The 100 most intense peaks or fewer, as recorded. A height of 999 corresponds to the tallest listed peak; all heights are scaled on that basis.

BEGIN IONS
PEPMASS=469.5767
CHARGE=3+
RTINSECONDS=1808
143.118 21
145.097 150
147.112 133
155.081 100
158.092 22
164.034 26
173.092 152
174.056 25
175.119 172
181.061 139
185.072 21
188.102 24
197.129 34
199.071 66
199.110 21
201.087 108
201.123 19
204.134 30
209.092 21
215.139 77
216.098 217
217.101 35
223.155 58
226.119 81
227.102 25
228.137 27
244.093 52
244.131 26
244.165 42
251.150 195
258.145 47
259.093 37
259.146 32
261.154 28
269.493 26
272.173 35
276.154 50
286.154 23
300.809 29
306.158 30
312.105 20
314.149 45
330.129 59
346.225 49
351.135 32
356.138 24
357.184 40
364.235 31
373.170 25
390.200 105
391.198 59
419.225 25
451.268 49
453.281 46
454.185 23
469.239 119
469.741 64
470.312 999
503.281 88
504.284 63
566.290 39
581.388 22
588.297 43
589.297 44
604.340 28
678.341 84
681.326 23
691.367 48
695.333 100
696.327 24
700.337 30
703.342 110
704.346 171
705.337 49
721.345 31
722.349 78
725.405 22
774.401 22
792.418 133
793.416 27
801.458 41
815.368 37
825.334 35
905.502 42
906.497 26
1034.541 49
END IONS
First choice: ATAEEITSK[+57.0215]TGNK
Chance of being right: 0.75
Explained peaks: 145.097 = a2, 147.112 = y1, 155.081 = b2-H2O, 173.092 = b2, 226.119 = b3-H2O, 244.131 = b3, 261.154 = y2, 330.129 = internal AEE, 373.170 = b4, 419.225 = y4, 604.340 = y5, 691.367 = y6, 774.401 = y7-H2O, 792.418 = y7, 793.416 = y7 iso1, 905.502 = y8, 906.497 = y8 iso1, 1034.541 = y9

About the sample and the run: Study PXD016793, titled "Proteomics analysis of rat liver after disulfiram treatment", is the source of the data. In terms of species, the sample is from Rattus norvegicus. Sample details: strain: Sprague-Dawley; material: liver; treatment: none (standard diet alone); dose: 0 mg/kg body weight; medium: standard diet; time: 12 weeks. The protein sample was treated with trypsin for digestion. Instrument = Q Exactive; fragmentation = HCD.